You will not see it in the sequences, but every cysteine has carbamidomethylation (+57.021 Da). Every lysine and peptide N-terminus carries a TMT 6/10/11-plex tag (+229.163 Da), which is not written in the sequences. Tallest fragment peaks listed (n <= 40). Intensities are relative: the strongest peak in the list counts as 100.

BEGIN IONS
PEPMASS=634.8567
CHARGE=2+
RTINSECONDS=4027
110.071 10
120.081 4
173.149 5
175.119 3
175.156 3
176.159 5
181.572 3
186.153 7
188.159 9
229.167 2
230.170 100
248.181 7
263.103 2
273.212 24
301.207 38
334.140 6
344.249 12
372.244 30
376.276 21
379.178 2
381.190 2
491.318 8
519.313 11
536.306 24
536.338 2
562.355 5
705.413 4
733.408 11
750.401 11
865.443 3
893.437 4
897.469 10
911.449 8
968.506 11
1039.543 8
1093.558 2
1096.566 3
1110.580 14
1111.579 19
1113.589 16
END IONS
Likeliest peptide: AAFDVCK 98%
Mods: only the fixed ones
Theoretical neutral mass: 1267.7000 Da
Error: -0.9 ppm
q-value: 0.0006
Neutral mass: 1267.699 Da
Labelled peaks:
mz,ion
120.081,immonium F
230.170,whole tag
263.103,int FD
273.212,a1
301.207,b1
334.140,int AFD
344.249,a2
372.244,b2
376.276,y1
491.318,a3
519.313,b3
536.306,y2
705.413,a5
733.408,b5
750.401,y4
865.443,a6
893.437,b6
897.469,y5
968.506,y6

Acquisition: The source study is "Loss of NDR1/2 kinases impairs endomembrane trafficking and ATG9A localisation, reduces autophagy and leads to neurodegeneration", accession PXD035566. Sample: Mus musculus. Hippocampus lysis, trypsin digestion, TMT 10-plex labelling, pooling, C18 cleanup, sequential TiO2/Fe-NTA phosphoenrichment (flow-through for total proteome), high-pH reversed-phase fractionation; DDA on Orbitrap Eclipse with HCD MS2 or SPS MS3. Conditions of this sample: strain: C57BL/6J background; material: hippocampus; time: postnatal day 20; extract: total proteome (phospho-enrichment flow-through), high-pH reversed-phase fraction; tmt mix: 5 control and 5 Ndr1/2 double knockout hippocampi; fraction: high-pH fraction 4. Digest: trypsin. Spectra were acquired by HCD fragmentation; the instrument was Orbitrap Eclipse.